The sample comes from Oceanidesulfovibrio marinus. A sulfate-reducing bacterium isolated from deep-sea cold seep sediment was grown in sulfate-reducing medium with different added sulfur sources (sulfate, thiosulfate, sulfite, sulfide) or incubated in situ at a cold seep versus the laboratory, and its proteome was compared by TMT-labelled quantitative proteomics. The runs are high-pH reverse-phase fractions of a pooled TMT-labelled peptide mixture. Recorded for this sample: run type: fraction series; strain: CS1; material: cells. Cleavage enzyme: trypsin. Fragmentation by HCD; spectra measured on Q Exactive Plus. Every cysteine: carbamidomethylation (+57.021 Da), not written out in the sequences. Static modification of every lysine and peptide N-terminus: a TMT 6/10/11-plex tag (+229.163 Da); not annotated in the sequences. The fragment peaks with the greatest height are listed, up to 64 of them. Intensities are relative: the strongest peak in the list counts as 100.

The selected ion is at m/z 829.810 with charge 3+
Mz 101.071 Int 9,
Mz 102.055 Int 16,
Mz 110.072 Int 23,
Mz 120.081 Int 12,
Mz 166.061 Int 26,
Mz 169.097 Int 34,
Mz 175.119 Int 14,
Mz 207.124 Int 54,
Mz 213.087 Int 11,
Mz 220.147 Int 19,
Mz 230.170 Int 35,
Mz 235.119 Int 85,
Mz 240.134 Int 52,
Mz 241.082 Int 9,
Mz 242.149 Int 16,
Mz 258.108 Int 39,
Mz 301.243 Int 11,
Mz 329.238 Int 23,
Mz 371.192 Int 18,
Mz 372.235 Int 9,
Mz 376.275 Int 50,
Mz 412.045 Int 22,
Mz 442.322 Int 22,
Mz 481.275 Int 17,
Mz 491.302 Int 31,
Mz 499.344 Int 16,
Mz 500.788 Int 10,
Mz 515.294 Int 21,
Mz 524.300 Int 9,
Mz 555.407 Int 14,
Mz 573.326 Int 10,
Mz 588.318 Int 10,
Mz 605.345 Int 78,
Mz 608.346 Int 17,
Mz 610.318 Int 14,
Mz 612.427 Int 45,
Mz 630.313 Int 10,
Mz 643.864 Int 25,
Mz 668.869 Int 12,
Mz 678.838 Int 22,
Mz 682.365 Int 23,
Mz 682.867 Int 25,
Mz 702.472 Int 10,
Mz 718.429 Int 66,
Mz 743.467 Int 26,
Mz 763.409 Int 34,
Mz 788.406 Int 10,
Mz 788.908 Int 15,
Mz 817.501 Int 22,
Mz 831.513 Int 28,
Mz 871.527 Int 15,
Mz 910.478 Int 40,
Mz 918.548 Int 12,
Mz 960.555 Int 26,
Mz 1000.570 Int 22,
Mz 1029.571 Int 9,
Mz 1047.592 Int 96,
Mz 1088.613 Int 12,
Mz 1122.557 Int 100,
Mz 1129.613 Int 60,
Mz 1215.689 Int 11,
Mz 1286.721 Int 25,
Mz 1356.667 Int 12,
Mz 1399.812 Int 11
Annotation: 376.275 y1 +K, 491.302 y2 +D, 605.345 y3 +N, 718.429 y4 +L, 831.513 y5 +I, 960.555 y6 +E, 1088.613 y7 +Q, 442.322 b2 +LV, 555.407 b3 +L, 702.472 b4 +F, 817.501 b5 +D, 918.548 b6 +T, 1047.592 b7 +E, 1215.689 b9 +PA, 1286.721 b10 +A, 1399.812 b11 +L, 588.318 y3-NH3, 240.134 int PAA, 371.192 int LQE, 481.275 int PAALQ, 610.318 int PAALQE, 101.071 imm. Q, 102.055 imm. E, 120.081 imm. F, 230.170 cleaved tag
Best candidate: LVLFDTEPAALQEILNDK, probability 98%
Theoretical neutral mass: 2486.4038 Da
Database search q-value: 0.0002
Source protein: Amino acid ABC transporter substrate-binding protein (DQK91_17565, A0A6P1ZCS0)
Location: 179-196
Order not fixed by the main ion series: L1-V2, P8-A9
Probably co-isolated: VLGIMQEEPHPDFPGVSTFR/3 at m/z 829.10, with 175.119 y1, 499.344 b3, 612.427 b4, 743.467 b5, 763.409 y7, 871.527 b6, 910.478 y8, 1000.570 b7, 1122.557 y10, 1129.613 b8, 1356.667 y12